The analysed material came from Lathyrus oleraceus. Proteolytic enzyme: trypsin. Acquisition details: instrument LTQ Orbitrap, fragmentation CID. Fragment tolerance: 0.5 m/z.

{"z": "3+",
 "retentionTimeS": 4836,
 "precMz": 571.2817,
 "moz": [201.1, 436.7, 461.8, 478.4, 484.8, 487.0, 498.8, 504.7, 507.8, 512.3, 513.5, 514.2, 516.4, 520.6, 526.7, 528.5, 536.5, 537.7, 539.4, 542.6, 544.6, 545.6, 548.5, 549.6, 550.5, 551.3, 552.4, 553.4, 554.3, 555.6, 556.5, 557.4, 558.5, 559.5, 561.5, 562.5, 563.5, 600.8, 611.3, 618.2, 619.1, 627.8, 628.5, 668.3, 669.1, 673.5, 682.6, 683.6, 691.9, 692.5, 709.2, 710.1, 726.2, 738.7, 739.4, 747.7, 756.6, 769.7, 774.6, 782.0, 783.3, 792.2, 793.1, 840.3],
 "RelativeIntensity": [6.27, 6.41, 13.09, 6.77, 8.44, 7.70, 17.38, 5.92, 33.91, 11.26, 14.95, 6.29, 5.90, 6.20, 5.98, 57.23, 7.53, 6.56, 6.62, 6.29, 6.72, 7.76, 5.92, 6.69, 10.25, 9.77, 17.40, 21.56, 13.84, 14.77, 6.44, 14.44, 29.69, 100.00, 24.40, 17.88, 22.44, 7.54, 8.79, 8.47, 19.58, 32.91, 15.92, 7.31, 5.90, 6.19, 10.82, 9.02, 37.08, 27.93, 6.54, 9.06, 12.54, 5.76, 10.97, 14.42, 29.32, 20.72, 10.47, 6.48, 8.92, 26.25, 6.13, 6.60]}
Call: (ac)-SAEKERETQVYMAK
Confidence in the match: 99%
Chemical formula: C72H118N20O26S; Mass error: -0.8 ppm; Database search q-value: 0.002; Precursor neutral mass: 1710.823 Da
Annotation: y4 (512.3), y5 (611.3), y6 (739.4), y7 (840.3), y9²⁺ (563.5), y10²⁺ (627.8), y11²⁺ (691.9), y11³⁺ (461.8), y12²⁺ (756.6), y13²⁺ (792.2), y13³⁺ (528.5), b7²⁺ (436.7), b10²⁺ (600.8), b11²⁺ (682.6)